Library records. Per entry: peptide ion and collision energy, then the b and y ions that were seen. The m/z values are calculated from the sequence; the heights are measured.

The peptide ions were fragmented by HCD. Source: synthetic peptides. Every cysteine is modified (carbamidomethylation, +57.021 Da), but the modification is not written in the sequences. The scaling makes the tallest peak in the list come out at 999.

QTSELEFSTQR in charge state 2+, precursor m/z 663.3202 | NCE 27
<peaks>
> 175.119|99 y(1)
> 230.114|294 b(2)
> 303.178|78 y(2)
> 317.146|27 b(3)
> 319.666|4 y(5)²⁺
> 404.225|180 y(3)
> 440.730|30 y(7)²⁺
> 446.188|73 b(4)
> 491.257|555 y(4)
> 505.251|6 y(8)²⁺
> 548.767|13 y(9)²⁺
> 559.272|34 b(5)
> 599.291|14 y(10)²⁺
> 638.326|999 y(5)
> 688.315|25 b(6)
> 767.368|947 y(6)
> 835.383|7 b(7)
> 880.452|505 y(7)
> 922.415|7 b(8)
> 1009.495|143 y(8)
> 1096.527|568 y(9)
> 1151.521|4 b(10)
> 1197.575|93 y(10)
</peaks>

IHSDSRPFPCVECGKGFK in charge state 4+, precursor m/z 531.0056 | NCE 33
<peaks>
> 147.113|579 y(1)
> 251.150|845 b(2)
> 294.181|61 y(2)
> 338.182|51 b(3)
> 348.675|193 b(6)²⁺
> 348.679|193 y(6)²⁺
> 351.203|252 y(3)
> 413.200|42 y(7)²⁺
> 453.209|125 b(4)
> 462.734|119 y(8)²⁺
> 470.735|421 b(8)²⁺
> 479.298|60 y(4)
> 519.262|203 b(9)²⁺
> 529.234|55 b(13)³⁺
> 536.319|329 y(5)
> 556.938|246 y(14)³⁺
> 591.276|311 y(10)²⁺
> 599.277|320 b(10)²⁺
> 624.291|280 y(16)³⁺
> 669.977|255 y(17)³⁺
> 696.350|999 y(6)
> 713.333|58 b(12)²⁺
> 713.336|58 y(12)²⁺
> 825.392|514 y(7)
> 834.903|82 y(14)²⁺
> 892.416|79 y(15)²⁺
> 924.461|205 y(8)
> 935.932|77 y(16)²⁺
> 940.464|92 b(8)
> 1084.491|108 y(9)
</peaks>

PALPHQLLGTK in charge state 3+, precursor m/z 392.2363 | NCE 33
<peaks>
> 147.113|999 y(1)
> 169.097|429 b(2)
> 282.181|159 b(3)
> 305.182|195 y(3)
> 322.679|351 b(6)²⁺
> 398.737|338 y(7)²⁺
> 418.266|174 y(4)
> 447.264|715 y(8)²⁺
> 516.293|196 b(5)
> 531.350|206 y(5)
> 659.409|219 y(6)
> 796.468|127 y(7)
> 893.520|176 y(8)
</peaks>

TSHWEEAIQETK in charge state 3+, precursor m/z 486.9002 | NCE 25
<peaks>
> 147.113|78 y(1)
> 189.087|14 b(2)
> 248.160|216 y(2)
> 253.134|65 y(4)²⁺
> 256.616|9 b(4)²⁺
> 309.676|217 y(5)²⁺
> 321.138|72 b(5)²⁺
> 326.146|77 b(3)
> 345.195|53 y(6)²⁺
> 377.203|142 y(3)
> 385.659|208 b(6)²⁺
> 421.177|238 b(7)²⁺
> 477.719|34 b(8)²⁺
> 505.262|999 y(4)
> 512.225|92 b(4)
> 541.749|17 b(9)²⁺
> 567.277|7 y(9)²⁺
> 606.270|8 b(10)²⁺
> 618.346|635 y(5)
> 635.807|48 y(10)²⁺
> 641.268|201 b(5)
> 679.323|113 y(11)²⁺
> 689.383|356 y(6)
> 770.310|333 b(6)
> 818.425|99 y(7)
> 841.348|814 b(7)
> 947.468|11 y(8)
> 954.432|72 b(8)
> 1133.547|6 y(9)
</peaks>

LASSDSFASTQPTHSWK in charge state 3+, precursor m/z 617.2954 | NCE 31
<peaks>
> 147.113|152 y(1)
> 185.128|661 b(2)
> 272.160|74 b(3)
> 333.192|75 y(2)
> 378.195|74 y(6)²⁺
> 420.224|189 y(3)
> 474.219|19 b(5)
> 492.749|32 y(8)²⁺
> 536.265|90 y(9)²⁺
> 557.283|122 y(4)
> 571.783|103 y(10)²⁺
> 645.317|107 y(11)²⁺
> 658.331|63 y(5)
> 688.833|152 y(12)²⁺
> 708.320|31 b(7)
> 746.347|149 y(13)²⁺
> 755.383|999 y(6)
> 789.863|186 y(14)²⁺
> 833.379|763 y(15)²⁺
> 868.897|341 y(16)²⁺
> 883.442|83 y(7)
> 984.490|171 y(8)
> 1071.522|370 y(9)
> 1142.559|296 y(10)
> 1289.627|57 y(11)
> 1376.659|20 y(12)
> 1491.686|22 y(13)
</peaks>

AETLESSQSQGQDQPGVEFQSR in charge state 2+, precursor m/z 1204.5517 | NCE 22
<peaks>
> 262.151|107 y(2)
> 390.210|78 y(3)
> 537.278|179 y(4)
> 544.261|70 b(5)
> 631.293|52 b(6)
> 666.321|308 y(5)
> 846.384|70 b(8)
> 919.463|999 y(8)
> 933.416|92 b(9)
> 1047.522|143 y(9)
> 1061.475|89 b(10)
> 1162.549|121 y(10)
> 1246.555|83 b(12)
> 1347.629|216 y(12)
> 1361.582|81 b(13)
> 1489.640|310 b(14)
> 1562.719|73 y(14)
> 1742.783|99 b(17)
</peaks>

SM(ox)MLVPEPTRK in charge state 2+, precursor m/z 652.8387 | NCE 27
<peaks>
> 147.113|20 y(1)
> 235.075|169 b(2)
> 364.208|12 y(6)²⁺
> 366.115|237 b(3)
> 479.199|289 b(4)
> 501.314|66 y(4)
> 535.805|27 y(9)²⁺
> 578.268|174 b(5)
> 609.323|13 y(10)²⁺
> 630.357|17 y(5)
> 727.410|999 y(6)
> 826.478|221 y(7)
> 939.562|88 y(8)
> 1070.603|100 y(9)
> 1158.565|19 b(10)
</peaks>

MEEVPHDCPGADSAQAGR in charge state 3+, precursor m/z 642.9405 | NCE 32
<peaks>
> 175.119|59 y(1)
> 232.140|29 y(2)
> 261.090|346 b(2)
> 303.178|75 y(3)
> 390.133|208 b(3)
> 431.236|122 y(4)
> 465.225|99 y(10)²⁺
> 489.201|26 b(4)
> 499.689|16 b(8)²⁺
> 502.273|118 y(5)
> 545.241|19 y(11)²⁺
> 576.726|19 b(10)²⁺
> 589.305|298 y(6)
> 612.245|13 b(11)²⁺
> 671.284|243 y(13)²⁺
> 704.332|310 y(7)
> 719.810|999 y(14)²⁺
> 723.313|11 b(6)
> 769.344|105 y(15)²⁺
> 775.369|104 y(8)
> 832.391|127 y(9)
> 833.866|123 y(16)²⁺
> 838.340|18 b(7)
> 898.387|142 y(17)²⁺
> 929.444|335 y(10)
> 998.371|48 b(8)
> 1089.474|144 y(11)
> 1152.445|16 b(10)
> 1204.501|155 y(12)
> 1341.560|40 y(13)
> 1438.613|46 y(14)
</peaks>

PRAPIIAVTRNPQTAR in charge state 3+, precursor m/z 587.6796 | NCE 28
<peaks>
> 175.119|630 y(1)
> 246.156|62 y(2)
> 254.161|419 b(2)
> 286.661|46 y(5)²⁺
> 324.713|56 b(6)²⁺
> 325.198|70 b(3)
> 360.232|163 b(7)²⁺
> 409.766|49 b(8)²⁺
> 421.733|41 y(7)²⁺
> 472.257|28 y(8)²⁺
> 475.262|44 y(4)
> 521.791|27 y(9)²⁺
> 538.340|292 b(10)²⁺
> 557.310|82 y(10)²⁺
> 572.315|443 y(5)
> 595.362|416 b(11)²⁺
> 613.852|99 y(11)²⁺
> 648.419|166 b(6)
> 686.358|250 y(6)
> 707.917|208 b(13)²⁺
> 718.920|541 y(13)²⁺
> 754.439|999 y(14)²⁺
> 758.441|202 b(14)²⁺
> 793.960|590 b(15)²⁺
> 818.525|77 b(8)
</peaks>